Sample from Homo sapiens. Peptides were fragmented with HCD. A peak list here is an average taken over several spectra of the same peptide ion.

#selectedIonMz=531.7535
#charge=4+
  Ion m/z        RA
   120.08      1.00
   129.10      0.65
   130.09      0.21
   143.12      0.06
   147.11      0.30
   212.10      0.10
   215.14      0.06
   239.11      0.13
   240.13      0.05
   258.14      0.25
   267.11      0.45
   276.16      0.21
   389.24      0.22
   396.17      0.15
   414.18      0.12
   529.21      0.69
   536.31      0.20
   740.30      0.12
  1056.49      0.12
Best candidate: HEFDPNVTKEEDFFLEK - secure
PTMs: none | Chemical formula: C97H138N22O32 | Theoretical neutral mass: 2122.9848 Da | Backbone bonds with an ion: 9 of 16 | From protein: Serpin A12 (SERPINA12, Q8IW75) | Location: 216-232 | Species: Homo sapiens | Order taken from the database: H1-E2, P5-N6, V7-K9, E10-F13
Peak identities: {"Imm-F": 120.08, "y1-H2O+": 129.10, "y1-NH3+": 130.09, "y1+": 147.11, "int. PN": 212.10, "a2+": 239.11, "y2-H2O+": 258.14, "b2+": 267.11, "y2+": 276.16, "y3+": 389.24, "b3-H2O+": 396.17, "b3+": 414.18, "b4+": 529.21, "y4+": 536.31, "b6+": 740.30, "y8+": 1056.49}